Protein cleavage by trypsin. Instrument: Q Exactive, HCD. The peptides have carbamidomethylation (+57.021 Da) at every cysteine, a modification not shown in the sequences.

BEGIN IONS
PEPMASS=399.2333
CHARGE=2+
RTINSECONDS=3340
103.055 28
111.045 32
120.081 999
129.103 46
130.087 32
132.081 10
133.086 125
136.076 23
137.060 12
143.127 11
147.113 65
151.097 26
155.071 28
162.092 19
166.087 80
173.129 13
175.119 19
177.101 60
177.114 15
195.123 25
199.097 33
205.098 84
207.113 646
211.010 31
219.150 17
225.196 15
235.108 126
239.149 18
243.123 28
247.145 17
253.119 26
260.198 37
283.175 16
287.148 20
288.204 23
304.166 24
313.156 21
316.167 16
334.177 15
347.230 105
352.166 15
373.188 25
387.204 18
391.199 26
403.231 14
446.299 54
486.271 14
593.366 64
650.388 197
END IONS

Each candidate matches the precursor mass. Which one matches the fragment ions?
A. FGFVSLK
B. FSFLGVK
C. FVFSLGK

Answer: A (FGFVSLK).

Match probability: 0.99
Peak labels:
147.113,y1
260.198,y2
347.230,y3
446.299,y4
593.366,y5
650.388,y6
205.098,b2
352.166,b3
129.103,y1-H2O
130.087,y1-NH3
177.101,a2
219.150,int(FV-CO)
247.145,int(FV)
304.166,int(GFV)
316.167,int(FVS-H2O)
334.177,int(FVS)
391.199,int(GFVS)
120.081,F immonium